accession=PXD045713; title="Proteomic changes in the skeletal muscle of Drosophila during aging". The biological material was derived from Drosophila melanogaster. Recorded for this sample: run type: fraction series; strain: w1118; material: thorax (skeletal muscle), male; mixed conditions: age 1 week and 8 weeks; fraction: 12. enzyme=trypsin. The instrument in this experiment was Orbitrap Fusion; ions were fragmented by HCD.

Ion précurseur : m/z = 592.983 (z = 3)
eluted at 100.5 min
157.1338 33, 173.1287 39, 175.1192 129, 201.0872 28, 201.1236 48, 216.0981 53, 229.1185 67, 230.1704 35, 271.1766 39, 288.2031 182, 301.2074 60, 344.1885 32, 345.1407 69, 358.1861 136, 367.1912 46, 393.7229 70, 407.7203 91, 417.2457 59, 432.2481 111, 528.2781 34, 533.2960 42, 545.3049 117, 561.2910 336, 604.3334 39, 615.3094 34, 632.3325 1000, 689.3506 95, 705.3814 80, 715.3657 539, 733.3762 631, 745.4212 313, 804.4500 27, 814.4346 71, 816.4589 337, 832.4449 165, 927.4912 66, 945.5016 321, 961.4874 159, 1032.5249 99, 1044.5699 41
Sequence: [+229.1629]-AMEATVEAISQEIR [0.99]
Modifications: a TMT 6/10/11-plex tag on the N-terminus; Formula: C72[13C]4H130N19[15N]O26S; Explained intensity: 91%; Bond coverage: 12 of 13; Protein match: Rhea, isoform B (rhea, Q9VSL8); Protein positions: 2154-2167; Protein's organism: Drosophila melanogaster; Measured neutral mass: 1775.927 Da
What each peak is:
b4: 632.3325
b5: 733.3762
b5-H2O: 715.3657
y7: 816.4589
b3: 561.2910
y8: 945.5016
y6: 745.4212
y2: 288.2031
b6: 832.4449
b7: 961.4874
y1: 175.1192
y4: 545.3049
b2: 432.2481
b8: 1032.5249
a5: 705.3814
b6-H2O: 814.4346
internal SQE: 345.1407
internal VE: 229.1185
y8-H2O: 927.4912
b1: 301.2074
y3: 417.2457
internal SQ: 216.0981
internal TV: 201.1236
a3: 533.2960
y9: 1044.5699
internal TV-CO: 173.1287
y2-NH3: 271.1766
a4: 604.3334
whole tag: 230.1704
y5-NH3: 615.3094
y4-NH3: 528.2781
internal EA: 201.0872
a6: 804.4500